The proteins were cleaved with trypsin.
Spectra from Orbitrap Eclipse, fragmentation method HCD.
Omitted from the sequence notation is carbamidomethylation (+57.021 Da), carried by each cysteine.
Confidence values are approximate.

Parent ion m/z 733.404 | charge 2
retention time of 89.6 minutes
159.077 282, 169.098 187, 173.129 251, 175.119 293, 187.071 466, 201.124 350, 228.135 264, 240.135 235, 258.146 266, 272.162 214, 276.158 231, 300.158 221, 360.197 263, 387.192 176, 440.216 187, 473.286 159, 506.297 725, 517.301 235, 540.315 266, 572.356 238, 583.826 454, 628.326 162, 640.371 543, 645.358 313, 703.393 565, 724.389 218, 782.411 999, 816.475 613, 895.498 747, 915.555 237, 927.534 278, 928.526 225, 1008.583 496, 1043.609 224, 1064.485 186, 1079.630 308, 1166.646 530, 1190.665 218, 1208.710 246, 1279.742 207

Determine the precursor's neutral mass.
With 1.00728 as the proton mass, (m/z − 1.00728) × 2 = 1464.793 Da.

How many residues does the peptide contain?
Length: 13 residues.

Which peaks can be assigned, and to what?
782.411 y6 | 895.498 y7 | 640.371 y11 2+ | 1166.646 y10 | 1008.583 y8 | 187.071 b2 | 583.826 y10 2+ | 201.124 int LS | 645.358 y5 | 1079.630 y9 | 159.077 a2 | 540.315 y9 2+ | 258.146 y2-H2O | 173.129 int LS-CO | 517.301 y4 | 276.158 y2 | 300.158 b3 | 724.389 parent-H2O 2+ | 1190.665 b11 | 272.162 a3 | 1279.742 y11 | 440.216 b5-H2O | 387.192 b4 | 628.326 y5-NH3

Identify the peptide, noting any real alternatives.
1. GELSALLHQLQEK 99%

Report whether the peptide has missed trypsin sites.
Zero missed sites.